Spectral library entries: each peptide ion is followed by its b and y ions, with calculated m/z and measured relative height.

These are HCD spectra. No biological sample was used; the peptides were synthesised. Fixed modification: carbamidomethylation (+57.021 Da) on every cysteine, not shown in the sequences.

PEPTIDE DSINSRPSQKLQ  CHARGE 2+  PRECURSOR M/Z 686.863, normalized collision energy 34
m/z 613.828 intensidad 100 <b11++>
m/z 147.076 intensidad 58 <y1>
m/z 1113.565 intensidad 58 <b10>
m/z 260.160 intensidad 48 <y2>
m/z 985.470 intensidad 44 <b9>
m/z 673.326 intensidad 36 <b6>
m/z 1057.575 intensidad 28 <y9>
m/z 203.066 intensidad 17 <b2>
m/z 388.255 intensidad 17 <y3>
m/z 629.349 intensidad 13 <y11++>
m/z 943.532 intensidad 13 <y8>
m/z 700.399 intensidad 11 <y6>
m/z 1226.649 intensidad 11 <b11>
m/z 585.833 intensidad 8 <y10++>
m/z 857.411 intensidad 8 <b8>
m/z 529.291 intensidad 7 <y9++>
m/z 316.150 intensidad 5 <b3>
m/z 557.286 intensidad 4 <b10++>
m/z 856.500 intensidad 4 <y7>
m/z 430.193 intensidad 3 <b4>
m/z 1170.659 intensidad 3 <y10>
m/z 493.239 intensidad 2 <b9++>
m/z 516.314 intensidad 2 <y4>
m/z 517.225 intensidad 2 <b5>
m/z 770.379 intensidad 2 <b7>
m/z 472.270 intensidad 1 <y8++>

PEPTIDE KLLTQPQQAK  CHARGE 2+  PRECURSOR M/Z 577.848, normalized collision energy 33
m/z 571.320 intensidad 100 <y5>
m/z 913.510 intensidad 93 <y8>
m/z 800.426 intensidad 60 <y7>
m/z 1026.594 intensidad 46 <y9>
m/z 584.377 intensidad 21 <b5>
m/z 242.186 intensidad 18 <b2>
m/z 355.270 intensidad 18 <b3>
m/z 218.150 intensidad 15 <y2>
m/z 147.113 intensidad 12 <y1>
m/z 699.378 intensidad 12 <y6>
m/z 1008.584 intensidad 11 <b9>
m/z 346.208 intensidad 10 <y3>
m/z 809.488 intensidad 10 <b7>
m/z 456.318 intensidad 7 <b4>
m/z 937.547 intensidad 7 <b8>
m/z 504.795 intensidad 4 <b9++>
m/z 405.248 intensidad 3 <b7++>
m/z 457.259 intensidad 3 <y8++>
m/z 469.277 intensidad 3 <b8++>
m/z 474.267 intensidad 3 <y4>

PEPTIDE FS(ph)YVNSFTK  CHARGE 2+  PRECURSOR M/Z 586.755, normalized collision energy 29
m/z 695.372 intensidad 100 <y6>
m/z 596.304 intensidad 87 <y5>
m/z 858.436 intensidad 51 <y7>
m/z 482.261 intensidad 28 <y4>
m/z 248.160 intensidad 25 <y2>
m/z 315.074 intensidad 23 <b2>
m/z 1025.434 intensidad 20 <y8>
m/z 147.113 intensidad 15 <y1>
m/z 395.229 intensidad 15 <y3>
m/z 513.221 intensidad 4 <y8++>
m/z 429.721 intensidad 2 <y7++>

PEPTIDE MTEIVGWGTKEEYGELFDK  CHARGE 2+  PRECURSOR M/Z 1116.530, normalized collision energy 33
m/z 362.138 intensidad 100 <b3>
m/z 409.208 intensidad 47 <y3>
m/z 1658.770 intensidad 46 <y14>
m/z 1415.669 intensidad 38 <y12>
m/z 475.222 intensidad 37 <b4>
m/z 233.095 intensidad 33 <b2>
m/z 708.356 intensidad 32 <y6>
m/z 262.140 intensidad 28 <y2>
m/z 1129.505 intensidad 26 <y9>
m/z 871.420 intensidad 23 <y7>
m/z 147.113 intensidad 21 <y1>
m/z 522.292 intensidad 21 <y4>
m/z 1000.462 intensidad 21 <y8>
m/z 829.888 intensidad 20 <y14++>
m/z 1757.838 intensidad 20 <y15>
m/z 1601.748 intensidad 19 <y13>
m/z 1257.600 intensidad 14 <y10>
m/z 801.378 intensidad 12 <y13++>
m/z 879.423 intensidad 11 <y15++>
m/z 1358.647 intensidad 9 <y11>

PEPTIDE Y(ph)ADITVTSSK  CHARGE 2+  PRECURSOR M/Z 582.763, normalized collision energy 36
m/z 315.074 intensidad 100 <b2>
m/z 622.341 intensidad 79 <y6>
m/z 422.225 intensidad 64 <y4>
m/z 850.452 intensidad 45 <y8>
m/z 321.177 intensidad 35 <y3>
m/z 521.293 intensidad 26 <y5>
m/z 735.425 intensidad 25 <y7>
m/z 430.101 intensidad 20 <b3>
m/z 234.145 intensidad 19 <y2>
m/z 921.489 intensidad 12 <y9>
m/z 147.113 intensidad 9 <y1>
m/z 644.233 intensidad 2 <b5>

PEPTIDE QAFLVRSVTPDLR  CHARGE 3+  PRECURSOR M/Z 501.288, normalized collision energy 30
m/z 288.203 intensidad 100 <y2>
m/z 651.880 intensidad 36 <y11++>
m/z 500.283 intensidad 21 <y4>
m/z 521.804 intensidad 21 <y9++>
m/z 578.346 intensidad 20 <y10++>
m/z 601.330 intensidad 11 <y5>
m/z 687.399 intensidad 11 <y12++>
m/z 250.645 intensidad 10 <y4++>
m/z 472.270 intensidad 7 <y8++>
m/z 175.119 intensidad 6 <y1>
m/z 200.103 intensidad 4 <b2>
m/z 403.230 intensidad 3 <y3>
m/z 787.431 intensidad 3 <y7>
m/z 301.169 intensidad 2 <y5++>
m/z 347.171 intensidad 2 <b3>
m/z 501.790 intensidad 2 <b9++>
m/z 700.399 intensidad 1 <y6>

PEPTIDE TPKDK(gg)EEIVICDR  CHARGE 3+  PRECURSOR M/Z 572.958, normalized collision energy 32
m/z 563.261 intensidad 100 <y4>
m/z 662.329 intensidad 100 <y5>
m/z 450.177 intensidad 41 <y3>
m/z 775.413 intensidad 27 <y6>
m/z 471.730 intensidad 16 <b7++>
m/z 942.453 intensidad 16 <b7>
m/z 175.119 intensidad 13 <y1>
m/z 528.272 intensidad 12 <b8++>
m/z 904.456 intensidad 9 <y7>
m/z 1055.537 intensidad 8 <b8>
m/z 808.409 intensidad 6 <y12++>
m/z 813.410 intensidad 6 <b6>
m/z 199.108 intensidad 5 <b2>
m/z 282.134 intensidad 5 <y4++>
m/z 407.209 intensidad 5 <b6++>
m/z 759.883 intensidad 5 <y11++>
m/z 442.230 intensidad 4 <b4>
m/z 577.806 intensidad 4 <b9++>
m/z 290.146 intensidad 3 <y2>
m/z 331.668 intensidad 3 <y5++>
m/z 684.367 intensidad 3 <b5>
m/z 327.203 intensidad 2 <b3>
m/z 1033.498 intensidad 2 <y8>
m/z 1154.605 intensidad 2 <b9>
m/z 342.687 intensidad 1 <b5++>

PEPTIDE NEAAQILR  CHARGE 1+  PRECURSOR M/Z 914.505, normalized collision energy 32
m/z 671.420 intensidad 100 <y6>
m/z 175.119 intensidad 89 <y1>
m/z 315.130 intensidad 73 <b3>
m/z 386.167 intensidad 66 <b4>
m/z 514.226 intensidad 50 <b5>
m/z 627.310 intensidad 49 <b6>
m/z 244.093 intensidad 32 <b2>
m/z 288.203 intensidad 17 <y2>

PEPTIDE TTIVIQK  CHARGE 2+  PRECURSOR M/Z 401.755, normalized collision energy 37
m/z 388.255 intensidad 100 <y3>
m/z 203.103 intensidad 96 <b2>
m/z 275.171 intensidad 95 <y2>
m/z 487.324 intensidad 81 <y4>
m/z 147.113 intensidad 72 <y1>
m/z 600.408 intensidad 33 <y5>
m/z 244.166 intensidad 12 <y4++>
m/z 316.187 intensidad 9 <b3>
m/z 415.255 intensidad 4 <b4>
m/z 701.456 intensidad 4 <y6>

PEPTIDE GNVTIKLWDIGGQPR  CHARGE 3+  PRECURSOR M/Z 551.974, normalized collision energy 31
m/z 514.273 intensidad 100 <y5>
m/z 742.384 intensidad 31 <y7>
m/z 627.357 intensidad 27 <y6>
m/z 928.464 intensidad 19 <y8>
m/z 457.252 intensidad 15 <y4>
m/z 1041.548 intensidad 12 <y9>
m/z 272.172 intensidad 10 <y2>
m/z 726.451 intensidad 6 <b7>
m/z 1027.557 intensidad 6 <b9>
m/z 314.182 intensidad 5 <y6++>
m/z 271.140 intensidad 4 <b3>
m/z 613.367 intensidad 4 <b6>
m/z 175.119 intensidad 2 <y1>
m/z 400.230 intensidad 2 <y3>
m/z 585.325 intensidad 2 <y10++>
m/z 692.391 intensidad 2 <y12++>
m/z 912.530 intensidad 2 <b8>
m/z 464.735 intensidad 1 <y8++>
m/z 740.401 intensidad 1 <b14++>

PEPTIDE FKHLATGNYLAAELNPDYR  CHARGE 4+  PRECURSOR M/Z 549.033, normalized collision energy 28
m/z 550.262 intensidad 100 <y4>
m/z 338.182 intensidad 65 <y2>
m/z 708.867 intensidad 55 <b13++>
m/z 644.346 intensidad 47 <b12++>
m/z 608.827 intensidad 45 <b11++>
m/z 275.635 intensidad 41 <y4++>
m/z 664.305 intensidad 36 <y5>
m/z 573.309 intensidad 26 <b10++>
m/z 516.767 intensidad 24 <b9++>
m/z 765.409 intensidad 12 <b14++>
m/z 777.389 intensidad 12 <y6>
m/z 453.209 intensidad 9 <y3>
m/z 435.235 intensidad 5 <b8++>
m/z 332.656 intensidad 4 <y5++>
m/z 869.463 intensidad 4 <b8>
m/z 906.432 intensidad 4 <y7>
m/z 977.469 intensidad 4 <y8>
m/z 1032.526 intensidad 4 <b9>
m/z 175.119 intensidad 3 <y1>
m/z 526.314 intensidad 3 <b4>
m/z 597.351 intensidad 3 <b5>
m/z 698.398 intensidad 3 <b6>
m/z 1048.506 intensidad 3 <y9>
m/z 1145.610 intensidad 3 <b10>
m/z 1216.647 intensidad 3 <b11>
m/z 276.171 intensidad 2 <b2>
m/z 382.542 intensidad 2 <b10+++>
m/z 822.431 intensidad 2 <b15++>
m/z 406.221 intensidad 1 <b11+++>

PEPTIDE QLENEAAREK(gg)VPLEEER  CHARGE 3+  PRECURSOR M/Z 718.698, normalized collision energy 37
m/z 772.384 intensidad 100 <y6>
m/z 956.972 intensidad 57 <y15++>
m/z 770.908 intensidad 41 <y12++>
m/z 892.450 intensidad 41 <y14++>
m/z 175.119 intensidad 35 <y1>
m/z 304.162 intensidad 31 <y2>
m/z 835.429 intensidad 19 <y13++>
m/z 675.331 intensidad 17 <y5>
m/z 562.247 intensidad 15 <y4>
m/z 433.204 intensidad 14 <y3>
m/z 1013.514 intensidad 14 <y16++>
m/z 735.389 intensidad 13 <y11++>
m/z 871.452 intensidad 13 <y7>
m/z 386.695 intensidad 12 <y6++>
m/z 1242.632 intensidad 9 <y9>
m/z 242.150 intensidad 6 <b2>
m/z 1041.496 intensidad 6 <b9>
m/z 371.193 intensidad 5 <b3>
m/z 699.870 intensidad 5 <y10++>